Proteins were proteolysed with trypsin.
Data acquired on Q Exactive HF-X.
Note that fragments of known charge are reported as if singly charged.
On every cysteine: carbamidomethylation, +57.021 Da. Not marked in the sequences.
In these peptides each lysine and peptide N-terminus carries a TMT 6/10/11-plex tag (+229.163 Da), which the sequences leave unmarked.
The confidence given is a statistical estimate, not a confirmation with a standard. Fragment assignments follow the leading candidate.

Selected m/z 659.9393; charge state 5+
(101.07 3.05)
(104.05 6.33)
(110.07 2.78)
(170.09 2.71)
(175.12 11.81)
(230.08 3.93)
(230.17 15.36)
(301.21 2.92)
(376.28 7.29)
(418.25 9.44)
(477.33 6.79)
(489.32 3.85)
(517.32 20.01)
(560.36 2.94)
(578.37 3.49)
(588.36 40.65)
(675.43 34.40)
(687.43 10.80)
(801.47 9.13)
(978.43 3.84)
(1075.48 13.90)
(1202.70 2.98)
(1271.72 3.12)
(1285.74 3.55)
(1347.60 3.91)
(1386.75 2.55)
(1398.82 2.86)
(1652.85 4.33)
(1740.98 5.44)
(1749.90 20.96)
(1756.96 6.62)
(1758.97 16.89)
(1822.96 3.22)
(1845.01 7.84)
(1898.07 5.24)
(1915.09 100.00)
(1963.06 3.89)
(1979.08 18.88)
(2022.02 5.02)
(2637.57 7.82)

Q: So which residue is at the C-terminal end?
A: Lysine, K.

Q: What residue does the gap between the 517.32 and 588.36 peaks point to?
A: Observed difference: 71.04. Matching residue: alanine (A). Residue mass: 71.04.

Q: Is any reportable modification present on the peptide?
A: No, there is none to report.

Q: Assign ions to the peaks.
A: 376.28 y1 | 477.33 y2 | 578.37 y3 | 675.43 y4 | 1271.72 y9 | 1386.75 y10 | 1652.85 y12 | 1749.90 y13 | 2022.02 y16 | 418.25 b2 | 517.32 b3 | 588.36 b4 | 687.43 b5 | 801.47 b6 | 560.36 y3-H2O | 489.32 a3 | 230.08 internal-ND | 101.07 Q immonium | 104.05 M immonium | 110.07 H immonium | 230.17 whole tag

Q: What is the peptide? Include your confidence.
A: STVAVNMNDLGSQPHEDREPVDPTTK, 99%

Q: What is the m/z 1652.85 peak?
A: That peak, m/z 1652.85, is y12: the last 12 residues (HEDREPVDPTTK), charge 1+.

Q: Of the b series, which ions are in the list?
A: b2, b3, b4, b5 and b6.

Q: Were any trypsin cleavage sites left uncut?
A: 1, after R18.